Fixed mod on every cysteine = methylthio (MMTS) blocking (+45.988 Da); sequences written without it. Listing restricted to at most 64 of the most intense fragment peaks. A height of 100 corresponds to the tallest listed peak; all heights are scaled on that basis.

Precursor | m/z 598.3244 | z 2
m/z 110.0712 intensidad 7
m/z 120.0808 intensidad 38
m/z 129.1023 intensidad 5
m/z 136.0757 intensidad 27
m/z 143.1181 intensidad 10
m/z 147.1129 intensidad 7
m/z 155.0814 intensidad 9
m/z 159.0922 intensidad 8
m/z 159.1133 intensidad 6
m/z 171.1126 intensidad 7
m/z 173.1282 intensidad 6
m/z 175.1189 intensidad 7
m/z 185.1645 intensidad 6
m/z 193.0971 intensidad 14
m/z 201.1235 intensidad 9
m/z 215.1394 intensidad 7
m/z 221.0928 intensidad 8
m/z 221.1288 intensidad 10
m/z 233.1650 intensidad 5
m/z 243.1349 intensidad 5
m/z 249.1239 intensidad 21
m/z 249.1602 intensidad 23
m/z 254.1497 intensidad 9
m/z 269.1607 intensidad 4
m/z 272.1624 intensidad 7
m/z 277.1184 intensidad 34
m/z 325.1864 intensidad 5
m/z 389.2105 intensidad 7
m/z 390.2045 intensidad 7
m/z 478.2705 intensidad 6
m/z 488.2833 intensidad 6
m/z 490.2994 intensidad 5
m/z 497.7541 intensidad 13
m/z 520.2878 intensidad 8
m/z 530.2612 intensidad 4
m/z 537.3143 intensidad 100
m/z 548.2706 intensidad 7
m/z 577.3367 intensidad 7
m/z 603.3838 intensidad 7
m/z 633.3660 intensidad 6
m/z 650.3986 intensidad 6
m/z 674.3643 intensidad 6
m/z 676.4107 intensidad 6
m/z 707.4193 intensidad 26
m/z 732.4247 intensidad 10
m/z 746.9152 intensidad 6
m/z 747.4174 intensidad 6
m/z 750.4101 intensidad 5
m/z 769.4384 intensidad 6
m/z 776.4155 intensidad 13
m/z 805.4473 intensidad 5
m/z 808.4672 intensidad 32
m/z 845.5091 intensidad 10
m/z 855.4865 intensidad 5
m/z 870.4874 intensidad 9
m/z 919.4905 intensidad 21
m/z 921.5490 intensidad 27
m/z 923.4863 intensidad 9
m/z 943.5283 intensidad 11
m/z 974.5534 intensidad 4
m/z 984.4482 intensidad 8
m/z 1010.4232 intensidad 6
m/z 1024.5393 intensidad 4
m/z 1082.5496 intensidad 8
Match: LYNEVVSLMK
Est. probability: 0.99
Could also be: -
Modified residues: none
Calculated mass: 1194.6318 Da
Precursor error: +2.0 ppm
Intensity explained: 16%
Bond coverage: 7 of 9
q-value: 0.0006
Measured neutral mass: 1194.634 Da
Residues whose order the peaks leave open: S7-M9
Peak labels: 129.1023 = y1-H2O | 136.0757 = imm Y | 147.1129 = y1 | 249.1602 = a2 | 478.2705 = y4 | 577.3367 = y5 | 676.4107 = y6 | 805.4473 = y7 | 919.4905 = y8 | 1082.5496 = y9

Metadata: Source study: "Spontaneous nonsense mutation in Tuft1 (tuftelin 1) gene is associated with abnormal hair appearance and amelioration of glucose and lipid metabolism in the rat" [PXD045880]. Taxonomy: Rattus norvegicus. Sample conditions: strain: BXH6 recombinant inbred; material: liver; genotype: wild type. The protease used was trypsin. The measurements used Orbitrap Exploris 480 as the mass spectrometer and HCD for fragmentation.